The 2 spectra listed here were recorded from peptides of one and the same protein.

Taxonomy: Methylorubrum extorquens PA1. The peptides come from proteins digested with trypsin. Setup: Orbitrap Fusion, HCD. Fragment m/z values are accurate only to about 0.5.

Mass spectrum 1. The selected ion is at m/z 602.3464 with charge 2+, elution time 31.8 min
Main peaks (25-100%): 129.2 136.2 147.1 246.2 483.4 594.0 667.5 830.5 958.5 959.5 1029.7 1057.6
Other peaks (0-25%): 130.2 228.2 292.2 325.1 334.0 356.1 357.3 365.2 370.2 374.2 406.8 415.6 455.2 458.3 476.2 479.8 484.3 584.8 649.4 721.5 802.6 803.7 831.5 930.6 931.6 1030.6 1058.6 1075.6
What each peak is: y1 +K at 147.1, y2 +V at 246.2, y3 +Q at 374.2, y6 +PSY at 721.5, b3 +RVN at 370.2, b4 +I at 483.4, b6 +PS at 667.5, b7 +Y at 830.5, b8 +Q at 958.5, b8(2+) at 479.8, b9 +V at 1057.6, b6-18 at 649.4, b7-18(2+) at 406.8, a7 at 802.6, a1 or y1-18 at 129.2, y8-18 or a8 at 930.6, a9 or y9-18 at 1029.7, immonium Y at 136.2, b4 isotope at 484.3, b7 isotope at 831.5, b8 isotope at 959.5, b9 isotope at 1058.6
Candidate peptides:
* RVNIPSYQVK: 99%

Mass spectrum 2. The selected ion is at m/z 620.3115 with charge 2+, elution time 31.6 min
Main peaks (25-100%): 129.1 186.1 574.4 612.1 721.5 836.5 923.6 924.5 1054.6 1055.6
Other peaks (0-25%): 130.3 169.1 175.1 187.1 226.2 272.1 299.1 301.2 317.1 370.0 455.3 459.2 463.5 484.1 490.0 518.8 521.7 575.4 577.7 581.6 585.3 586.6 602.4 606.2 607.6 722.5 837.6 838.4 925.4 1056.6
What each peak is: y1 +R at 175.1, y5 at 574.4, y6 +F at 721.5, y7 +D at 836.5, y8 +S at 923.6, y9 +M at 1054.6, b2 +GK at 186.1, b3 +M at 317.1, b2-17 at 169.1, b3-18 at 299.1, y5 isotope at 575.4, y7 isotope at 837.6
Candidate peptides:
* GKMSDFGTQLR: 99%

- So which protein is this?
  Small ribosomal subunit protein uS4 (rpsD, A9W966).

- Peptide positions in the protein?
  GKMSDFGTQLR (43-53), RVNIPSYQVK (127-136).

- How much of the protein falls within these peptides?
  The covered part amounts to 21 of 205 residues (10%).